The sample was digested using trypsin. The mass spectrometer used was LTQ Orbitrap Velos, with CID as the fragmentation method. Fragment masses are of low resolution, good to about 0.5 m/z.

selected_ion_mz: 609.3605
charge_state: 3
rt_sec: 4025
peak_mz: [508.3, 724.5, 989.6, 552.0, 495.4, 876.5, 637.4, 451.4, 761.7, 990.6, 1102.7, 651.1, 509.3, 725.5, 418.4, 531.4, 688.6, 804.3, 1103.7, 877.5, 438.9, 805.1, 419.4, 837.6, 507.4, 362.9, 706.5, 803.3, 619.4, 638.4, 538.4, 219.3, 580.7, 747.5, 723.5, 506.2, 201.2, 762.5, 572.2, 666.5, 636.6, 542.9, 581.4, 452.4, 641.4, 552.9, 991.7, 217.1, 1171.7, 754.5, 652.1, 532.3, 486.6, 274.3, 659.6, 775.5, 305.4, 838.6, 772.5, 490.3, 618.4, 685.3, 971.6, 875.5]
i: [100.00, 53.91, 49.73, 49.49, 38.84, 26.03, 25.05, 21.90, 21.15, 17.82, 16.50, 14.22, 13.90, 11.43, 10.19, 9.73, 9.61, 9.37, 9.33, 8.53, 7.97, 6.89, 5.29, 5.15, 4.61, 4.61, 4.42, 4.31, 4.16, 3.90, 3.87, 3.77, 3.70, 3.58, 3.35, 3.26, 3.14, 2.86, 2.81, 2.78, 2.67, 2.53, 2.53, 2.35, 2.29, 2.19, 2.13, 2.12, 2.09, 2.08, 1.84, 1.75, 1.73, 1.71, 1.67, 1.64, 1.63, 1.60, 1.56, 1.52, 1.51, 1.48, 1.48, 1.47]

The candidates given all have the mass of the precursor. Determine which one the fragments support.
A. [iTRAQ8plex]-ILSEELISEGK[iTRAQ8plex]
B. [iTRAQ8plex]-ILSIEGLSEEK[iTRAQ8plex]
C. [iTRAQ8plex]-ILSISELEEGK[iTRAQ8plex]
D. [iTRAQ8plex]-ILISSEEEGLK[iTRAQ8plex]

A. The matched b and y ions number 14 for A, 5 for B, 6 for C and 3 for D.

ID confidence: 99%
Labelled peaks:
- 451.4: y1+
- 508.3: y2+
- 637.4: y3+
- 724.5: y4+
- 362.9: y4++
- 837.6: y5+
- 418.4: b1+
- 531.4: b2+
- 618.4: b3+
- 747.5: b4+
- 876.5: b5+
- 438.9: b5++
- 989.6: b6+
- 495.4: b6++
- 1102.7: b7+
- 552.0: b7++
- 688.6: b10++
- 619.4: y3-H2O+
- 706.5: y4-H2O+
- 542.9: b7-H2O++
- 1171.7: b8-H2O+
- 651.1: b9-H2O++
- 452.4: y1+ 13C
- 509.3: y2+ 13C
- 532.3: b2+ 13C
- 638.4: y3+ 13C
- 725.5: y4+ 13C
- 838.6: y5+ 13C
- 877.5: b5+ 13C
- 990.6: b6+ 13C
- 1103.7: b7+ 13C